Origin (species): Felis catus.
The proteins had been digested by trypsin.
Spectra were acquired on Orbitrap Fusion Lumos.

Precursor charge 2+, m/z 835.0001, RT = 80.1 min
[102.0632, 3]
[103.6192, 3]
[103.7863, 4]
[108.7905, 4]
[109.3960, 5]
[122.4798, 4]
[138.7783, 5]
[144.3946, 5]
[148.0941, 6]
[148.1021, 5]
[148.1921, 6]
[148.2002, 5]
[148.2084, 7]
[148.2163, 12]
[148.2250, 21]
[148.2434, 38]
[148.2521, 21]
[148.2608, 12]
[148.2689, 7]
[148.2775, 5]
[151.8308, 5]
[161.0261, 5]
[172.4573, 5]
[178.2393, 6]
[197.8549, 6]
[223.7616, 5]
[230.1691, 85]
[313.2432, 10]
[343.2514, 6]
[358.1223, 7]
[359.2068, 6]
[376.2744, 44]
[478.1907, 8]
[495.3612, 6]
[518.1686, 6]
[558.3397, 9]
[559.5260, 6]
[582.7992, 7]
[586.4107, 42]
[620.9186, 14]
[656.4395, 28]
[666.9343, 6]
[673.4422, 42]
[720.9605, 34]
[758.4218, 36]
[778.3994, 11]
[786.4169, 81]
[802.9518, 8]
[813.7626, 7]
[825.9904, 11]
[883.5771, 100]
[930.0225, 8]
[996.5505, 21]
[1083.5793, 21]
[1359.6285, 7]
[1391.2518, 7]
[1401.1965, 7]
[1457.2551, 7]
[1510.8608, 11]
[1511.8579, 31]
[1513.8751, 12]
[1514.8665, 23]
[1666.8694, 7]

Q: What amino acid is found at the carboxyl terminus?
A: Lysine, written K.

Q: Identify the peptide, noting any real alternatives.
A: (ac)-ADEAK(tmt)PISPLK(tmt) (near certain, 99%)

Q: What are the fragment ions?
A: 230.1691: tag ion; 358.1223: b3; 376.2744: y1; 558.3397: int EAK(tmt); 586.4107: y3; 620.9186: y7(2+); 656.4395: y8(2+); 673.4422: y4; 720.9605: y9(2+); 758.4218: a5; 786.4169: b5; 825.9904: precursor-H2O(2+); 883.5771: y6; 996.5505: b7; 1083.5793: b8

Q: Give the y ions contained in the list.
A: y1, y3, y4, y6, y7, y8 and y9.

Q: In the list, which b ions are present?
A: b3, b5, b7 and b8.

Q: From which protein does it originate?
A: Solute carrier family 25 member 20 (SLC25A20, A0ABI8AT07), residues 2 to 12.